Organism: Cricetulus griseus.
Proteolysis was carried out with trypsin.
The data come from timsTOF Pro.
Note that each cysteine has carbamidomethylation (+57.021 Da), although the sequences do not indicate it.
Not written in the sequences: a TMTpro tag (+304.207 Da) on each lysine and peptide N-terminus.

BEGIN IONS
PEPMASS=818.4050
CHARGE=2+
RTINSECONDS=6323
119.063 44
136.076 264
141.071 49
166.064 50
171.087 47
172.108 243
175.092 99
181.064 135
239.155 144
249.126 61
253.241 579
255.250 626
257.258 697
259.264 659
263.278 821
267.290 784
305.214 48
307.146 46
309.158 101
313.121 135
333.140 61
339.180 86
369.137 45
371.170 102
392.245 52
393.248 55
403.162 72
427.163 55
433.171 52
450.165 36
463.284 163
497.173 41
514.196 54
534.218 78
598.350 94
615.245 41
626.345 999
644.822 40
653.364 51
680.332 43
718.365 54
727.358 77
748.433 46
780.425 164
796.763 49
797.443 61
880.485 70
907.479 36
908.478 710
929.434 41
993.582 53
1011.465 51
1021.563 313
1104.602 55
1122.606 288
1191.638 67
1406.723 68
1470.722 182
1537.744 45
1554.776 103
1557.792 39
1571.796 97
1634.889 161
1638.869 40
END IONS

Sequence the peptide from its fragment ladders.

Precursor: m/z 818.4050; charge: 2+; neutral mass: 1634.795 Da.

Here is the y series, read from the C-terminus and starting from water plus a proton (19.018):
y2 313.121: +294.103 = a gap consistent with F + M(+15.99), or M + Y
y3 427.163: +114.042 = N
y4 514.196: +87.033 = S
y5 615.245: +101.049 = T
Subtracting the last y ion from MH+: 1020.56 = an unassigned stretch

From a start of one proton (1.007), the b ions read from the N-terminal end:
b1 392.245: +391.238 = S with the terminal +304.21
b2 463.284: +71.039 = A
b3 626.345: +163.061 = Y
b5 780.425: +154.080 = a gap consistent with G + P
b6 908.478: +128.053 = Q
b7 1021.563: +113.085 = L/I
b8 1122.606: +101.043 = T
b? 1470.722: +348.116 = an unassigned stretch
(MH+ - H2O) less the final b ion: 147.07 = F

Given the precursor mass, the b ion at 1470.722 and the y ion at 313.121 break bonds that are 147.03 apart: M(+15.99)

Partial sequence: SAY<154.080>QLTSNM[+15.9949]F. Each L may be isoleucine.

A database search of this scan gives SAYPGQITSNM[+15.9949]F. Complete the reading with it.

154.080: PG, 154.074 by calculation
Its calculated mass is 1634.793 Da, and the precursor gives 1634.795.

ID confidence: very high
Annotation: 626.345 b3+, 908.478 b6+, 1021.563 b7+, 1122.606 b8+, 136.076 imm Y, 1470.722 b11+, 780.425 b5+, 463.284 b2+, 313.121 y2+, 598.350 a3+, 880.485 a6+, 1406.723 b11-CH4SO+, 1191.638 b9-H2O+, 1104.602 b8-H2O+, 427.163 y3+, 514.196 y4+, 392.245 b1+, 305.214 intact tag, 615.245 y5+, 497.173 y4-NH3+, 450.165 internal-TSNM[+15.9949]